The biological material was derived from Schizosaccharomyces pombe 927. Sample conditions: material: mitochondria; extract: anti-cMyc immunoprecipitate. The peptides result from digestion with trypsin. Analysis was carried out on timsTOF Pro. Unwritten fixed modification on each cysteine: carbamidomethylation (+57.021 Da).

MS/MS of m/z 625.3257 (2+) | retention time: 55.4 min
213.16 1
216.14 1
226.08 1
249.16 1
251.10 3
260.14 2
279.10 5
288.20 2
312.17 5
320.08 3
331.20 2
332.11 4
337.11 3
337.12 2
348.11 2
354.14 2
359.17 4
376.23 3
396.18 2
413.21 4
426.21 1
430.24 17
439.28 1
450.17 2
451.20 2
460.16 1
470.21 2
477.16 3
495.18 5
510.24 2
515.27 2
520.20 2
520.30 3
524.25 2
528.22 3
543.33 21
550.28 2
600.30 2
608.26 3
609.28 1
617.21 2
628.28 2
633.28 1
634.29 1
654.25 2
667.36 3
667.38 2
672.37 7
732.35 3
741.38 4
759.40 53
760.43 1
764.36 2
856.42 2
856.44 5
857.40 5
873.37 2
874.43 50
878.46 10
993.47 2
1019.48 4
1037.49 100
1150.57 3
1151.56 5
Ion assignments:
  430.24 y4
  543.33 y5 +I
  672.37 y6 +E
  759.40 y7 +S
  874.43 y8 +D
  1037.49 y9 +Y
  1150.57 y10 +I
  213.16 b2 +VI
  376.23 b3 +Y
  312.17 y3-NH3
  413.21 y4-NH3
  741.38 y7-H2O
  856.42 y8-H2O
  857.40 y8-NH3
  1019.48 y9-H2O
  510.24 y9-H2O 2+
  279.10 int(YD)
  332.11 int(DSE)
Assignment: VIYDSEITGPR
Probability correct: 0.99
Modifications: none | Theoretical neutral mass: 1248.6350 Da | Intensity explained: 72% | Cleavages seen: 7 of 10 | Species: Schizosaccharomyces pombe | Neutral mass: 1248.637 Da